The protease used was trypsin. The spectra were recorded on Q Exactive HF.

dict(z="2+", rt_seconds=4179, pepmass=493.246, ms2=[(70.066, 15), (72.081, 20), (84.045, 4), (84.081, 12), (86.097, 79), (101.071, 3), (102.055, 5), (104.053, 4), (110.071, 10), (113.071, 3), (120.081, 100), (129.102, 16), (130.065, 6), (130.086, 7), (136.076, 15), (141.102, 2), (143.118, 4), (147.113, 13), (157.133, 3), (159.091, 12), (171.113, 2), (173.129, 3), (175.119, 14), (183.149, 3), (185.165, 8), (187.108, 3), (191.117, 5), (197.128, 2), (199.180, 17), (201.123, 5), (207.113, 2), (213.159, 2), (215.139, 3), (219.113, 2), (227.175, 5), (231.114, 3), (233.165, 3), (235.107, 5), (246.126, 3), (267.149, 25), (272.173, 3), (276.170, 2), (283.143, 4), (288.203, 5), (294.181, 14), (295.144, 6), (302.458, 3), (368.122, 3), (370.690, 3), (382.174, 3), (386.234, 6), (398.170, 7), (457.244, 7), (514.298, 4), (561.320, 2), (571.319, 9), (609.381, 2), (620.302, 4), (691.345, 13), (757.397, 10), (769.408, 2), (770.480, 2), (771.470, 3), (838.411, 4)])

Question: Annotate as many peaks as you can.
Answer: 147.113 [y1 +K]; 294.181 [y2 +F]; 457.244 [y3 +Y]; 620.302 [y4 +Y]; 691.345 [y5 +A]; 838.411 [y6 +F]; 295.144 [b2 +FF]; 129.102 [y1-H2O]; 130.086 [y1-NH3]; 276.170 [y2-H2O]; 267.149 [a2]; 382.174 [int(FAY)]; 398.170 [int(AYY)]; 84.081 [Imm-K-NH3]; 120.081 [Imm-F]; 136.076 [Imm-Y]

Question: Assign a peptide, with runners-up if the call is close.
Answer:
1) FFAYYFK [0.99]

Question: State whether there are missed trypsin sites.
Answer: Count: 0.

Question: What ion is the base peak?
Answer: That's Imm-F at m/z 120.081, in other words the immonium ion of phenylalanine.